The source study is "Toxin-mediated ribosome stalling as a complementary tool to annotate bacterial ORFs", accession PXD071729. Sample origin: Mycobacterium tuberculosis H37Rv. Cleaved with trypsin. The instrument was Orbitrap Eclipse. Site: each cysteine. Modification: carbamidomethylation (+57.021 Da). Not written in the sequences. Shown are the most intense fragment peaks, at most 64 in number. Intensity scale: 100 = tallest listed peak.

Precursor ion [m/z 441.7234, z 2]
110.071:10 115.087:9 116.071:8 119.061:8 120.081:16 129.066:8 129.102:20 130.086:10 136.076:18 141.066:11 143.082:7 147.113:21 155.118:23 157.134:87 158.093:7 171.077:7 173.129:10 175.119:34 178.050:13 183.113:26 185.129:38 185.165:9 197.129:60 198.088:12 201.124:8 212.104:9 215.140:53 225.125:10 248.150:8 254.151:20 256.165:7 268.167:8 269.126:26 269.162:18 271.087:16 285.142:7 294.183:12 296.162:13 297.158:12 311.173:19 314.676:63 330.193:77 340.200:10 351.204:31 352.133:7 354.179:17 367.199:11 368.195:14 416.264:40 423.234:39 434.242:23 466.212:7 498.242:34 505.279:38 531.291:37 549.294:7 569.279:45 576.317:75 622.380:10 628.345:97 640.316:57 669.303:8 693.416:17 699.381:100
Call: ELAAM[+15.9949]GFK
Conf.: confident, 99%
Modifications: oxidation on M5
Elemental formula: C39H63N9O12S
Monoisotopic mass: 881.4317 Da
Precursor mass error: +0.6 ppm
Intensity explained: 31%
Backbone bonds with an ion: 6 of 7
Identified fragments: {"y1+": 147.11, "y2+": 294.18, "y3+": 351.20, "y4+": 498.24, "y5+": 569.28, "y5++": 285.14, "y6+": 640.32, "y1-H2O+": 129.10, "y1-NH3+": 130.09, "y4-CH4SO+": 434.24, "y5-CH4SO+": 505.28, "y6-CH4SO+": 576.32, "b2-H2O+": 225.13, "b3-H2O+": 296.16, "b4-H2O+": 367.20, "a2+": 215.14, "int M[+15.9949]GF": 352.13, "imm(F)": 120.08}
Probable co-eluting peptide: AIAPDLQR [z=2] - y1+ 175.12, b2+ 185.13, b3+ 256.17, y3+ 416.26, y4+ 531.29, y5+ 628.35, y6+ 699.38